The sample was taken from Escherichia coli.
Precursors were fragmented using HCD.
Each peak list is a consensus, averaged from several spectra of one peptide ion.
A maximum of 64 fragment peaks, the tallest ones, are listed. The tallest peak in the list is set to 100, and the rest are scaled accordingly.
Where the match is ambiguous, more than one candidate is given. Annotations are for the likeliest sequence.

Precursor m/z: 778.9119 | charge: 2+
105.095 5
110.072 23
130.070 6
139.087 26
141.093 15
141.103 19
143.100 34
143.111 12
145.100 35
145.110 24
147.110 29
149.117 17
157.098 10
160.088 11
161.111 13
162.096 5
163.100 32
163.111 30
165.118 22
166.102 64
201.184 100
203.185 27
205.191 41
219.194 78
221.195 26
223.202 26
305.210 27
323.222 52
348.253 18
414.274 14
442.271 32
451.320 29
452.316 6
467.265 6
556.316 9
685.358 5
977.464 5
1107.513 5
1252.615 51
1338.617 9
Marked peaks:
451.320  y1
442.271  b1
556.316  b2
685.358  b3
977.464  b5
414.274  a1
110.072  immonium H
305.210  intact tag
452.316  y1 isotope
Proposed peptides:
* [iTRAQ8plex]-HNEEYEK[iTRAQ8plex] - 0.90
Modifications: an iTRAQ 8-plex tag on the N-terminus and an iTRAQ 8-plex tag on K7
Elemental formula: C54[13C]14H105N17[15N]2O22
Order not shown by the fragments: E4-Y5